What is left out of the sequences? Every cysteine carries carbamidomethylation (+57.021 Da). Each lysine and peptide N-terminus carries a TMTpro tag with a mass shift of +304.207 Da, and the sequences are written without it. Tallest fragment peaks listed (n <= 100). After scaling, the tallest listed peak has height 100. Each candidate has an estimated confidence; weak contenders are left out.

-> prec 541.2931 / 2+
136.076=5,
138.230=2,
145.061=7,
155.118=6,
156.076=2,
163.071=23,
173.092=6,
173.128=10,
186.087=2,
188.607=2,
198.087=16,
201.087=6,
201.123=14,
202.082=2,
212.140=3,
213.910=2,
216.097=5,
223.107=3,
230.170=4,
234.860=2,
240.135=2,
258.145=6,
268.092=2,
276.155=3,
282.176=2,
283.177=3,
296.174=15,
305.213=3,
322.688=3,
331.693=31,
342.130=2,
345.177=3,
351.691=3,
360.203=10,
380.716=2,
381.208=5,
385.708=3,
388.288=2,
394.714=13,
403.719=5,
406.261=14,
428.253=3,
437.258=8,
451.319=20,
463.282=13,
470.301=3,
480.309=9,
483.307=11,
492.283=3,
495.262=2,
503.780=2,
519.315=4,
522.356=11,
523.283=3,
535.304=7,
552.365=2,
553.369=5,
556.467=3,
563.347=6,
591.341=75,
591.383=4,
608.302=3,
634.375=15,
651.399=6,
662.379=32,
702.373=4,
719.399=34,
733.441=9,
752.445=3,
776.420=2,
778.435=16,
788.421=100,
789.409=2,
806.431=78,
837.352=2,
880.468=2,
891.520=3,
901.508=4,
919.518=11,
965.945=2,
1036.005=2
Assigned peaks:
m/z 145.061: y2-H2O
m/z 163.071: y2
m/z 173.128: int. SL-CO
m/z 186.087: int. GQ
m/z 198.087: int. AGS-H2O
m/z 201.123: int. SL
m/z 216.097: int. AGS
m/z 258.145: y3-H2O
m/z 276.155: y3
m/z 305.213: whole tag
m/z 345.177: y4-H2O
m/z 406.261: b1
m/z 463.282: b2
m/z 563.347: a3
m/z 591.341: b3
m/z 662.379: b4
m/z 702.373: b5-NH3
m/z 719.399: b5
m/z 778.435: a6
m/z 788.421: b6-H2O
m/z 789.409: b6-NH3
m/z 806.431: b6
m/z 891.520: a7
m/z 901.508: b7-H2O
m/z 919.518: b7
Sequence: TGQAGSLSG (99%)
Formula: C38[13C]7H77N11[15N]2O17
Monoisotopic mass: 1080.5736 Da
Precursor mass error: -1.8 ppm
Intensity explained: 62%
Cleavages seen: 7 of 8
Source protein: MYND-type zinc finger-containing chromatin reader ZMYND8 (ZMYND8, Q9ULU4)
Protein's organism: Homo sapiens
Precursor neutral mass: 1080.572 Da

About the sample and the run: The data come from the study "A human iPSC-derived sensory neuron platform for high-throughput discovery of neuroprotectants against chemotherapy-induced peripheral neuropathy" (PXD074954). The sample was sourced from Homo sapiens. Recorded for this sample: run type: fraction series; extract: Fe-NTA phosphopeptide enrichment; fraction: 24. The digestion used trypsin. Instrument and fragmentation method: Orbitrap Ascend, HCD.